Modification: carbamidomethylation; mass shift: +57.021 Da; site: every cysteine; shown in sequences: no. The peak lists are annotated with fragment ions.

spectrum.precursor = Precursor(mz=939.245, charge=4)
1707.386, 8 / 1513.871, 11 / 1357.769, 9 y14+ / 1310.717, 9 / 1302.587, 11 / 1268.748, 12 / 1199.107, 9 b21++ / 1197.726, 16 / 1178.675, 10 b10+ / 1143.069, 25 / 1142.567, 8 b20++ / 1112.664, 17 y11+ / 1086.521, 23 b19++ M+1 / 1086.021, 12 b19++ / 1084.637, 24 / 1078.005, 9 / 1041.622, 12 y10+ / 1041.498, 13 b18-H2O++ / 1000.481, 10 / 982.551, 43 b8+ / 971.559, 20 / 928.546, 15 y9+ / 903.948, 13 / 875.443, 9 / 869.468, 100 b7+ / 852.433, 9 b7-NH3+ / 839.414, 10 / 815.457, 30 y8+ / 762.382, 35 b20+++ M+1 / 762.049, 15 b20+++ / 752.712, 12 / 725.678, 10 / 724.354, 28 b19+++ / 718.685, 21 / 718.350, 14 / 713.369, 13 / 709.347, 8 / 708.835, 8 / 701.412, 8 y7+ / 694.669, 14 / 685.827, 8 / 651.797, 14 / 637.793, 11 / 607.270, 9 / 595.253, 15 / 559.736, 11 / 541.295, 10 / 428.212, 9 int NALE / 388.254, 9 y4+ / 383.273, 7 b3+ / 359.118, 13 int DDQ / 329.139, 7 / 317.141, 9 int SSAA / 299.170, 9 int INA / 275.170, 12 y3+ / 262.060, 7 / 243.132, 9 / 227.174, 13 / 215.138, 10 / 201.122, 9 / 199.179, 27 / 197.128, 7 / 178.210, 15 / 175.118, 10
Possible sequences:
1. RLIEELDIPVMHDDQHGTAIISSAALINALELAGK - 0.90
Modified residues: none; Monoisotopic mass: 3752.9771 Da; Cleavages seen: 14 of 34; Neutral mass: 3752.951 Da; Residues whose order the peaks leave open: R1-I3, E4-D7, P9-V10, M11-A19, S22-A24, A29-E31, A33-K35

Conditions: This sample is of Flavobacterium johnsoniae UW101 origin. The sample: strain: UW101; material: soluble fraction; extract: SDS-PAGE gel bands, trypsin digest. Protease: trypsin. Instrument for these spectra: Orbitrap Fusion Lumos.